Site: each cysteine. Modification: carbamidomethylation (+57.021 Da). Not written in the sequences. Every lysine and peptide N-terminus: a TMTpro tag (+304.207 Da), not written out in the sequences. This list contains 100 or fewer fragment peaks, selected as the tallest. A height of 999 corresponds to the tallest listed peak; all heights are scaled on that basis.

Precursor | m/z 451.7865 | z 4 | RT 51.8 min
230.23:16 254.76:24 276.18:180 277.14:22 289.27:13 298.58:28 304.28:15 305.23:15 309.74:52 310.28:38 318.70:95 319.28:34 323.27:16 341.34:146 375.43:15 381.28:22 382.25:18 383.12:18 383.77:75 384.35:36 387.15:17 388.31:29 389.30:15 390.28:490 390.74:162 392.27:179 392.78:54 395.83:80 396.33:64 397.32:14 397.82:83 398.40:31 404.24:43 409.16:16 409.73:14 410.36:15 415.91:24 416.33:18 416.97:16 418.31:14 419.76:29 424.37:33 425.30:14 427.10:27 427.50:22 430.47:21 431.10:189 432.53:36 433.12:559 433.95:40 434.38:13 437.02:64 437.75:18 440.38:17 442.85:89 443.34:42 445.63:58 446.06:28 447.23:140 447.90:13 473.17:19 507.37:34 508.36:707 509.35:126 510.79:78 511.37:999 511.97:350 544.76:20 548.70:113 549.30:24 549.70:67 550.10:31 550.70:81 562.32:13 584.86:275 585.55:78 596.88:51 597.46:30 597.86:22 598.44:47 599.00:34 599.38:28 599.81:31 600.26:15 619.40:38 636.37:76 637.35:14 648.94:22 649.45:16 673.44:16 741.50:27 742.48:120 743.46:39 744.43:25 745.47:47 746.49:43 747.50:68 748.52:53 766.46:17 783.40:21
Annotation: 508.36: y2 +GK, 636.37: y3 +Q, 318.70: y3^2+, 783.40: y4 +F, 392.27: y4^2+, 397.82: b2^2+ +GK, 511.37: b4^2+ +VQ, 584.86: b5^2+ +F, 509.35: y2 isotope, 637.35: y3 isotope
Likeliest peptide: GKVQFQGK
Estimated confidence: fairly high
Close rivals: n/a
Modifications: only the fixed ones
Molecular formula: C64[13C]21H141N15[15N]6O20
Calculated mass: 1803.1188 Da
Precursor error: -1.1 ppm
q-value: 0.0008
Source protein: Lupus La protein (SSB, P05455)
Residues: 353-360

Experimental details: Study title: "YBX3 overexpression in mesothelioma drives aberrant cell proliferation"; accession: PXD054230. Source organism: Homo sapiens. Experimental condition: material: cultured cells; mixed conditions: mesothelioma patient-derived cell lines 7T, 8T, 13T and healthy primary control cells. The peptides result from digestion with trypsin. The mass spectrometer used was Orbitrap Fusion Lumos, with CID as the fragmentation method. Low-resolution MS/MS; allow 0.5 m/z on fragment masses.